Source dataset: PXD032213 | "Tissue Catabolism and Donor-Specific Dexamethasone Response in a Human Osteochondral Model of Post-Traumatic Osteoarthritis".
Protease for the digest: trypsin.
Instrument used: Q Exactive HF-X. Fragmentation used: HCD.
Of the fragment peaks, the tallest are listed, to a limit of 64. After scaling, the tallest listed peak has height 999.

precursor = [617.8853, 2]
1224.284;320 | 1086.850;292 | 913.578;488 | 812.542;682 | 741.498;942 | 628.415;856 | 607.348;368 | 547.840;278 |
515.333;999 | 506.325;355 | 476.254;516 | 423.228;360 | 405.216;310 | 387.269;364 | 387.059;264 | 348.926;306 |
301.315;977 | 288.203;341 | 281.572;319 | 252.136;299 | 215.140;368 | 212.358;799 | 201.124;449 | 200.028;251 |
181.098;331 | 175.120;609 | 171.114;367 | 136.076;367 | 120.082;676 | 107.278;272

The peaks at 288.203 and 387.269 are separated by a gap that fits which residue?
The residue matching the gap of 99.066 is valine (V), residue mass 99.068.

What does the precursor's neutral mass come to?
A neutral mass of 1233.756 Da follows from (m/z − 1.00728) × 2.

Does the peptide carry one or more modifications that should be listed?
Modified: yes (cyclisation to pyroglutamate on the N-terminus).

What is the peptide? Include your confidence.
[-17.0265]-QLPTALLQVLR
Confidence in the match: 0.99

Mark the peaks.
175.120 (y1), 288.203 (y2), 387.269 (y3), 515.333 (y4), 628.415 (y5), 741.498 (y6), 812.542 (y7), 913.578 (y8), 423.228 (b4), 607.348 (b6), 405.216 (b4-H2O), 476.254 (b5-H2O)